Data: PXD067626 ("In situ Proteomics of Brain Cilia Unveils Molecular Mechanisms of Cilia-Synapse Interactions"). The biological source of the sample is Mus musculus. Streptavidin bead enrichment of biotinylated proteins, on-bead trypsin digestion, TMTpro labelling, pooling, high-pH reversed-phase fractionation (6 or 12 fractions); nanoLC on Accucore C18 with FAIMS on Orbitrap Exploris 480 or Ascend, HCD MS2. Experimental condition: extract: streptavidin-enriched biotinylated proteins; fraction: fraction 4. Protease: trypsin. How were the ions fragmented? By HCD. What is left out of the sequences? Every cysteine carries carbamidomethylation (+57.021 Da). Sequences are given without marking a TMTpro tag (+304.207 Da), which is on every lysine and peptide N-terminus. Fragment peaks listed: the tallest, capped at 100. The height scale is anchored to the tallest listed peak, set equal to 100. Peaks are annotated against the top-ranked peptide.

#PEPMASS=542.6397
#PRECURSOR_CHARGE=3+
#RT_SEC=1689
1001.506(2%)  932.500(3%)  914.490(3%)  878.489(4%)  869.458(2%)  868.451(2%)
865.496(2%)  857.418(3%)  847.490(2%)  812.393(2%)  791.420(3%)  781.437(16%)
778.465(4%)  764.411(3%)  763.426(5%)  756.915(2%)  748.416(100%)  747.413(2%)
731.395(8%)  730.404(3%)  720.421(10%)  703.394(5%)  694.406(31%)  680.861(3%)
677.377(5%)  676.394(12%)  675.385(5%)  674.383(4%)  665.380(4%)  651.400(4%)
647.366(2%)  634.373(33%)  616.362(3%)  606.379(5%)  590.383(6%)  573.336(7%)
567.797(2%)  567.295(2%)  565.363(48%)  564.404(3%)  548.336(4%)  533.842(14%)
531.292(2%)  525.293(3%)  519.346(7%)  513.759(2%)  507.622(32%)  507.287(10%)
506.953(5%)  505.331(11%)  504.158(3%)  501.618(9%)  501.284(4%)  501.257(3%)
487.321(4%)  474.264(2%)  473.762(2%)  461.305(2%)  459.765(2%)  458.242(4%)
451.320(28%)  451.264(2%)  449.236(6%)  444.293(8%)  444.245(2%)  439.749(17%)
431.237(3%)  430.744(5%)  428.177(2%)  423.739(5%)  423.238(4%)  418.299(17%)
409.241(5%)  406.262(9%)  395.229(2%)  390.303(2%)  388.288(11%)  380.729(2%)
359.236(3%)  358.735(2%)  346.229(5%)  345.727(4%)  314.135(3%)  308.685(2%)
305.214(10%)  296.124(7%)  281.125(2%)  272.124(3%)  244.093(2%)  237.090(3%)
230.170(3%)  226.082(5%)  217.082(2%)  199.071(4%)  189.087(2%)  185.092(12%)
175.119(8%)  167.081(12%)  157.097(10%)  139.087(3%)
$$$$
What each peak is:
451.320	y1 +K
565.363	y2 +N
694.406	y3 +E
781.437	y4 +S
878.489	y5 +P
439.749	y5^2
418.299	b1 +L
505.331	b2 +S
634.373	b3 +E
748.416	b4 +N
932.500	b6 +PS
548.336	y2-17
676.394	y3-18
677.377	y3-17
763.426	y4-18
764.411	y4-17
430.744	y5-18^2
431.237	y5-17^2
487.321	b2-18
616.362	b3-18
730.404	b4-18
731.395	b4-17
914.490	b6-18
390.303	a1
606.379	a3
720.421	a4
157.097	int(PS-28)
167.081	int(PS-18)
185.092	int(PS)
189.087	int(SE-28)
199.071	int(SE-18)
217.082	int(SE)
226.082	int(EN-18)
244.093	int(EN)
296.124	int(PSE-18)
314.135	int(PSE)
428.177	int(SENP)
305.214	intact tag
Match: LSENPSENK (prob. 99%)
Chemical formula: C57[13C]14H118N14[15N]4O24
Monoisotopic mass: 1624.8917 Da
Mass error: +3.4 ppm
Bonds covered: 8 of 8
Protein match: Vacuolar protein sorting-associated protein 8 homolog (Vps8, Q0P5W1)
Protein positions: 1317-1325
Protein's organism: Mus musculus